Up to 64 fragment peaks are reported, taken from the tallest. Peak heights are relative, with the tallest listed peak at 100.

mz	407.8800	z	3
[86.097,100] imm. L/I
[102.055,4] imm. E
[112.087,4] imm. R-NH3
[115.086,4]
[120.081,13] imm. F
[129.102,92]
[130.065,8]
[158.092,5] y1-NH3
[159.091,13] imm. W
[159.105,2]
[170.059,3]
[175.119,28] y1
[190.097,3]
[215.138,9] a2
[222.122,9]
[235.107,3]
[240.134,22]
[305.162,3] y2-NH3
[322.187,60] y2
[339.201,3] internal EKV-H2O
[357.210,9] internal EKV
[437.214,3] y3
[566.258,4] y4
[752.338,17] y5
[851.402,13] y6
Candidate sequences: {"LEKVWEDFR": "confident"}
PTMs: none | Matched intensity: 66% | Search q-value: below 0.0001 | Order not fixed by the main ion series: L1-K3

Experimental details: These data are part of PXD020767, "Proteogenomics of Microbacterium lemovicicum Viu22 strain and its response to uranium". The sample comes from Microbacterium sp. LEw-1055. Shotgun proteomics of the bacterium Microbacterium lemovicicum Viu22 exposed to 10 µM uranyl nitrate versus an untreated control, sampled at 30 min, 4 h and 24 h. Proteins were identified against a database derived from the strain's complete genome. Recorded for this sample: strain: Viu22. Proteolysis was carried out with trypsin. MS instrument: Q Exactive HF.